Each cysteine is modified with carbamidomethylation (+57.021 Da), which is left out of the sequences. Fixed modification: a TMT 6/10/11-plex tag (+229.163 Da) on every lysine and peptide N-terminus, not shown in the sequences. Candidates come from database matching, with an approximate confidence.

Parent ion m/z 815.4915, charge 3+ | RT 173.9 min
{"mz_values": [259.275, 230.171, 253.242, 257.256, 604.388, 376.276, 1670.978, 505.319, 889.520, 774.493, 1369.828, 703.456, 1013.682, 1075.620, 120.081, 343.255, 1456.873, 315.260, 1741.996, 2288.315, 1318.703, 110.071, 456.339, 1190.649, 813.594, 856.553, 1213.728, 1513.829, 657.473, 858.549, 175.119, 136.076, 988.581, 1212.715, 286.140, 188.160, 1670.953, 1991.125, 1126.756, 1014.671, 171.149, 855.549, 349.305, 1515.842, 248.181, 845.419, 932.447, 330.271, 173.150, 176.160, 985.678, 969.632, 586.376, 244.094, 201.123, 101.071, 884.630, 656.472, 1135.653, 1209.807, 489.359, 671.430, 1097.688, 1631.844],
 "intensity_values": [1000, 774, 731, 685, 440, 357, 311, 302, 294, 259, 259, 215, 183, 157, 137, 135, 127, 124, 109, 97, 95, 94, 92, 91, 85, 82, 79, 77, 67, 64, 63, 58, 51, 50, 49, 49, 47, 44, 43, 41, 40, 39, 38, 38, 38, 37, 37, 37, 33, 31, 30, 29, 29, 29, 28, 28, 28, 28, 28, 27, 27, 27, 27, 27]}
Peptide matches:
1. ILKAEIQDSVDAVVEK (prob. 0.99)
Mods: only the fixed ones
Chemical formula: C101[13C]12H193N22[15N]3O33
Mass error: +0.8 ppm
Bonds covered: 15 of 15
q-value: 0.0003
Precursor neutral mass: 2443.453 Da
Stretches of unproven order: none
Assigned peaks:
| m/z | ion |
|---|---|
| 376.276 | y1 |
| 505.319 | y2 |
| 604.388 | y3 |
| 703.456 | y4 |
| 774.493 | y5 |
| 889.520 | y6 |
| 988.581 | y7 |
| 1075.620 | y8 |
| 1190.649 | y9 |
| 1318.703 | y10 |
| 343.255 | b1 |
| 456.339 | b2 |
| 813.594 | b3 |
| 884.630 | b4 |
| 1013.682 | b5 |
| 1126.756 | b6 |
| 1369.828 | b8 |
| 1456.873 | b9 |
| 1670.978 | b11 |
| 1741.996 | b12 |
| 586.376 | y3-H2O |
| 315.260 | a1 |
| 985.678 | a5 |
| 244.094 | internal QD |
| 286.140 | internal VDA |
| 671.430 | internal LKAE |
| 101.071 | imm(Q) |
| 230.171 | whole tag |

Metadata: The sample is from Mytilus galloprovincialis. Sample details: run type: fraction series; material: gills; mixed conditions: control, solvent control (acetone) and TDCPP 10 µg/L at 7 and 28 days; extract: high pH reversed-phase peptide fraction; fraction: fraction 5. Peptides were produced with trypsin as the protease. The peptides were measured on LTQ Orbitrap Elite.